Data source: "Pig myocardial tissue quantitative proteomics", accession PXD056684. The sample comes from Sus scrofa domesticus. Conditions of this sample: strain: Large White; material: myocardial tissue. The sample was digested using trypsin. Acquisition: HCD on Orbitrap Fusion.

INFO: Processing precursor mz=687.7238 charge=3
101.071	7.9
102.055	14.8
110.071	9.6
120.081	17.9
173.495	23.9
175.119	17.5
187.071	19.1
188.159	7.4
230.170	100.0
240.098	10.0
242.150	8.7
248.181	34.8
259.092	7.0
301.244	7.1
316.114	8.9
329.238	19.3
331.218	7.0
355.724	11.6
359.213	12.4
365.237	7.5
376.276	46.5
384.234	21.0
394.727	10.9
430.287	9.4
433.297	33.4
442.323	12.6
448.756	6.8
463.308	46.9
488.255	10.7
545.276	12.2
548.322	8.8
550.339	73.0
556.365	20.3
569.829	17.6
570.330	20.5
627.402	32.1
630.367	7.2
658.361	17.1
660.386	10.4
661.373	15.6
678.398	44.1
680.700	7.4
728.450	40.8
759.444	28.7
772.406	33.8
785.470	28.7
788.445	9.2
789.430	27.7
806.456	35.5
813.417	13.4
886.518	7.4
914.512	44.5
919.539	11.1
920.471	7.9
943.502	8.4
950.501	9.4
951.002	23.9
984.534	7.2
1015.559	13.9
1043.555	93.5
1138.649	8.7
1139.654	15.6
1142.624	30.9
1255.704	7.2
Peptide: [+229.1629]-VLNATGEEVIQQSSK[+229.1629]
Probability correct: 99%
Modifications: a TMT 6/10/11-plex tag on the N-terminus and a TMT 6/10/11-plex tag on K15
Chemical formula: C83[13C]8H155N21[15N]2O30
Calculated mass: 2060.1519 Da
Matched intensity: 65%
Backbone bonds with an ion: 14 of 14
Residues the ladder does not order: none
Ion assignments: 101.071 [imm. Q] | 102.055 [imm. E] | 187.071 [internal GE] | 230.170 [whole tag] | 242.150 [internal IQ] | 259.092 [internal EE] | 301.244 [a1] | 316.114 [internal GEE] | 329.238 [b1] | 376.276 [y1] | 394.727 [y5-H2O++] | 442.323 [b2] | 463.308 [y2] | 550.339 [y3] | 556.365 [b3] | 627.402 [b4] | 658.361 [y10-H2O++] | 660.386 [y4-H2O] | 661.373 [y4-NH3] | 678.398 [y4] | 728.450 [b5] | 785.470 [b6] | 788.445 [y5-H2O] | 789.430 [y5-NH3] | 806.456 [y5] | 886.518 [a7] | 914.512 [b7] | 919.539 [y6] | 1015.559 [a8] | 1043.555 [b8] | 1142.624 [b9] | 1255.704 [b10]